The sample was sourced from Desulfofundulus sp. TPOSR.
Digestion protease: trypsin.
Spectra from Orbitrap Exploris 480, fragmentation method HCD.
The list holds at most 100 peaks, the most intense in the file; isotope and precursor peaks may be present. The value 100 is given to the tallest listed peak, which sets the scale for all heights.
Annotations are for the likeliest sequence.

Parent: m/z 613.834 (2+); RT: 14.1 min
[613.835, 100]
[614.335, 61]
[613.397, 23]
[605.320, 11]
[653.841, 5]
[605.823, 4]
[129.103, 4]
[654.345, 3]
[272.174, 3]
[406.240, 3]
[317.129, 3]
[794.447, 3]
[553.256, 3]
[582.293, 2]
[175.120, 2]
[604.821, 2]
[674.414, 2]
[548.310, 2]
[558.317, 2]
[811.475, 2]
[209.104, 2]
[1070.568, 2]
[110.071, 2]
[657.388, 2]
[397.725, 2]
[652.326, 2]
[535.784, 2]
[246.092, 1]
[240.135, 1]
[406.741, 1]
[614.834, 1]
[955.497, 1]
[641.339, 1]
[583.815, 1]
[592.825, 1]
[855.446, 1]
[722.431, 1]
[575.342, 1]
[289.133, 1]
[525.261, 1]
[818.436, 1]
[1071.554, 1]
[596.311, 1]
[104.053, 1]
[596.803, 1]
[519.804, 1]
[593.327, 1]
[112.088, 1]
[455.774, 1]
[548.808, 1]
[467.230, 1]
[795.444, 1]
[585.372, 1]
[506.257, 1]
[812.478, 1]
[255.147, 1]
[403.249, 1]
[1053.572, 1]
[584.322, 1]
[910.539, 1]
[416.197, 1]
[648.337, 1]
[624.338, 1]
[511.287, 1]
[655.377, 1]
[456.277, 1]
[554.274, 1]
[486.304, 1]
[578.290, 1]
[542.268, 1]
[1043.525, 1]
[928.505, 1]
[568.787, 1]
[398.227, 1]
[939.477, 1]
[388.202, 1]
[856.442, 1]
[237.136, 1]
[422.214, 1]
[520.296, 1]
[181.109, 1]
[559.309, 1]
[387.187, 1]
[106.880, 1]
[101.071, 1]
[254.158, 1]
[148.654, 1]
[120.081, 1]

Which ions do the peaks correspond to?
175.120 y1 | 272.174 y2 | 575.342 y4 | 674.414 y5 | 811.475 y6 | 406.240 y6^2 | 910.539 y7 | 455.774 y7^2 | 519.804 y9^2 | 548.310 y10^2 | 246.092 b3 | 317.129 b4 | 416.197 b5 | 553.256 b6 | 652.326 b7 | 955.497 b9 | 255.147 y2-NH3 | 558.317 y4-NH3 | 657.388 y5-NH3 | 794.447 y6-NH3 | 397.725 y6-NH3^2 | 511.287 y9-NH3^2 | 289.133 a4 | 388.202 a5 | 525.261 a6 | 605.320 prec-NH3^2 | 613.835 prec^2 | 237.136 int VH | 403.249 int VFR | 104.053 immonium M | 110.071 immonium H | 112.088 immonium R-NH3 | 120.081 immonium F | 398.227 y6-NH3^2 M+1 | 406.741 y6^2 M+1 | 456.277 y7^2 M+1 | 548.808 y10^2 M+1 | 605.823 prec-NH3^2 M+1 | 614.335 prec^2 M+1 | 614.834 prec^2 M+2 | 795.444 y6-NH3 M+1 | 812.478 y6 M+1

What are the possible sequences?
MGGAVHVFRPR, 99%

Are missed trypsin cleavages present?
None present.

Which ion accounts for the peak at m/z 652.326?
The peak at m/z 652.326 is b7: the first 7 residues (MGGAVHV), charge 1+.